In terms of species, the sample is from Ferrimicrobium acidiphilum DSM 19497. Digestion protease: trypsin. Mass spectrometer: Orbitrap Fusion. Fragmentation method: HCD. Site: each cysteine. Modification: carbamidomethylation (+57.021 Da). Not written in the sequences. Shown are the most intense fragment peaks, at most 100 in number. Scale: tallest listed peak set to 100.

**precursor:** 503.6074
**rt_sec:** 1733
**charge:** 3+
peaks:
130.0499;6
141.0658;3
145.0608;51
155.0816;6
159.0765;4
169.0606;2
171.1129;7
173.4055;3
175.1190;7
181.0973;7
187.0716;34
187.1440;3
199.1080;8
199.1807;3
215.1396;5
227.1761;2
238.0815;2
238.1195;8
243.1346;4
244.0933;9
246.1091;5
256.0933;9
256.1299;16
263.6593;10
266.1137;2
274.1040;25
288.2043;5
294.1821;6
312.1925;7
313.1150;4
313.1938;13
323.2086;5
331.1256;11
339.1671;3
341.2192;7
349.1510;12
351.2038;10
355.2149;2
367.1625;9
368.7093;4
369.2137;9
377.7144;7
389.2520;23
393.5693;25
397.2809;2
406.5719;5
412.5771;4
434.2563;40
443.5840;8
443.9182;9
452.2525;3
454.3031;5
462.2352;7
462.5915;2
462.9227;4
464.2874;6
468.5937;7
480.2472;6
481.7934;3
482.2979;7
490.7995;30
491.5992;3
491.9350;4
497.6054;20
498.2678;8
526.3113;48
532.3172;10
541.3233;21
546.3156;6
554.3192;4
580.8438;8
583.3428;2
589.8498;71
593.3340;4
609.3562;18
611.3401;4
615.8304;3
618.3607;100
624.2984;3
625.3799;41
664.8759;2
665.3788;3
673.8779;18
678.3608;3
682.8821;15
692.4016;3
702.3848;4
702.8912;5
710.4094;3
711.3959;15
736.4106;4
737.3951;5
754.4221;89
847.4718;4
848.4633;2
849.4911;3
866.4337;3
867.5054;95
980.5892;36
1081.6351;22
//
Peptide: SGEGPTLLEVHTLR, near certain
PTMs: none; Formula: C65H109N19O22; Intensity explained: 83%; Cleavages seen: 13 of 13; From protein: Acetoin:2,6-dichlorophenolindophenol oxidoreductase subunit alpha (acoA1, A0A0D8FWC0); Protein's organism: Ferrimicrobium acidiphilum; Residues whose order the peaks leave open: none
Annotated peaks:
145.06 → b2
155.08 → int. GP
159.08 → int. GE-CO
169.06 → int. GE-H2O
171.11 → int. PT-CO
175.12 → y1
181.10 → int. PT-H2O
187.07 → int. GE
187.14 → int. TL-CO
199.11 → int. PT
199.18 → int. LL-CO
215.14 → int. TL
227.18 → int. LL
238.12 → int. GPT-H2O
243.13 → int. LE
244.09 → int. GEG
246.11 → a3
256.09 → b3-H2O
256.13 → int. GPT
263.66 → y4++
274.10 → b3
288.20 → y2
294.18 → int. PTL-H2O
312.19 → int. PTL
313.12 → b4-H2O
313.19 → y5++
331.13 → b4
368.71 → y6-H2O++
369.21 → int. GPTL
377.71 → y6++
389.25 → y3
412.58 → y11+++
434.26 → y7++
481.79 → y8-H2O++
490.80 → y8++
497.61 → prec-H2O+++
526.31 → y4
532.32 → y9-H2O++
541.32 → y9++
554.32 → int. PTLLE
580.84 → y10-H2O++
589.85 → y10++
609.36 → y11-H2O++
618.36 → y11++
624.30 → b7-H2O
625.38 → y5
673.88 → y12-H2O++
682.88 → y12++
702.38 → y13-H2O++
702.89 → y13-H2O++ 13C
711.40 → y13++
736.41 → y6-H2O
754.42 → y6
849.49 → y7-H2O
866.43 → b9-H2O
867.51 → y7
980.59 → y8
1081.64 → y9